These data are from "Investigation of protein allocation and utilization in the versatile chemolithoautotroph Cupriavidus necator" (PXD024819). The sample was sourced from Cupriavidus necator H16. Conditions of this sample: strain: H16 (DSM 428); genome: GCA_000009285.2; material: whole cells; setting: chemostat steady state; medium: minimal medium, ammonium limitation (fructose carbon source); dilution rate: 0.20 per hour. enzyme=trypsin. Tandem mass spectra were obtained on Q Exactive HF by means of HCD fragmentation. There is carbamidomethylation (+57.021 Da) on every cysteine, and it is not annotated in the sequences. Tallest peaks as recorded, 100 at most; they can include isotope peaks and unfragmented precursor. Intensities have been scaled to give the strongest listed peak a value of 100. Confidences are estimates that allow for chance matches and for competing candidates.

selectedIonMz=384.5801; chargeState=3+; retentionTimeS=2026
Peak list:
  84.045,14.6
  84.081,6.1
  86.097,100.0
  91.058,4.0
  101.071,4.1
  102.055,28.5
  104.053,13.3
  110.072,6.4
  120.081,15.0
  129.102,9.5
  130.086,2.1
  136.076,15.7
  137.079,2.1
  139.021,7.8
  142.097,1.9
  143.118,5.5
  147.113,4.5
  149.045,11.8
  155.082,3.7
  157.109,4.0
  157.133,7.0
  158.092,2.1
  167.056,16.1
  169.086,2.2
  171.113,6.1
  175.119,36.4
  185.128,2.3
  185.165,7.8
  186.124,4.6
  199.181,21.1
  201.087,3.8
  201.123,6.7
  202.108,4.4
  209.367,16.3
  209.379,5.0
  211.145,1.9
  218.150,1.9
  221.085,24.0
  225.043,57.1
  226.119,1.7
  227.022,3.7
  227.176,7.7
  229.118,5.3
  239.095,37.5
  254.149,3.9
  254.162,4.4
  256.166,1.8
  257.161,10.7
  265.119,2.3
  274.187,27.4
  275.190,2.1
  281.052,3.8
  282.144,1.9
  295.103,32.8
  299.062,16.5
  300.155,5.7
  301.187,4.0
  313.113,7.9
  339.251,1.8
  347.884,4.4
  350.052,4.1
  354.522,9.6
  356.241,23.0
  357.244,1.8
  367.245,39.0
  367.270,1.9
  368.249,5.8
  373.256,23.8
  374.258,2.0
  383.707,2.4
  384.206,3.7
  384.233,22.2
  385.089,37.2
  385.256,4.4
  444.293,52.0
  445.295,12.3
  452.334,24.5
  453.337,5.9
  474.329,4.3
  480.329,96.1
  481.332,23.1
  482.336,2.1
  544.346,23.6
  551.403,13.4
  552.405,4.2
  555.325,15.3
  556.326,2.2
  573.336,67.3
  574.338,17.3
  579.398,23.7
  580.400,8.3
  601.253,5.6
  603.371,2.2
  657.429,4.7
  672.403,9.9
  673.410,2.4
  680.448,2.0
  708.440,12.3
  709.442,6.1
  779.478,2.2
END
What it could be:
1. RPILVEAVVR (confidence 99%)
Modified residues: none
Elemental formula: C52H94N16O13
Mass error: -0.1 ppm
Matched intensity: 59%
Bond coverage: 8 of 9
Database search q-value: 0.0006
Protein: Phosphoribosylaminoimidazole-succinocarboxamide synthase (purC, Q0KE53)
Organism: Cupriavidus necator
Precursor neutral mass: 1150.718 Da
Fragment matches: y_1 at 175.119; y_2 at 274.187; y_3 at 373.256; y_4 at 444.293; y_5 at 573.336; y_6 at 672.403; b_2 at 254.162; b_3 at 367.245; b_4 at 480.329; b_5 at 579.398; b_6 at 708.440; b_7 at 779.478; y_1-H2O at 157.109; y_1-NH3 at 158.092; y_2-NH3 at 257.161; y_5-H2O at 555.325; a_3 at 339.251; a_4 at 452.334; a_5 at 551.403; a_6 at 680.448; AV-CO internal at 143.118; AV internal at 171.113; IL-CO internal at 199.181; EA internal at 201.087; VE-CO internal at 201.123; PI internal at 211.145; IL internal at 227.176; VE internal at 229.118; VEA-H2O internal at 282.144; VEA internal at 300.155; immonium E-H2O at 84.045; immonium L/I at 86.097; immonium E at 102.055; y_2 iso1 at 275.190; b_3 iso1 at 368.249; y_3 iso1 at 374.258; y_4 iso1 at 445.295; a_4 iso1 at 453.337; b_4 iso1 at 481.332; b_4 iso2 at 482.336; a_5 iso1 at 552.405; y_5-H2O iso1 at 556.326; y_5 iso1 at 574.338; b_5 iso1 at 580.400; y_6 iso1 at 673.410; b_6 iso1 at 709.442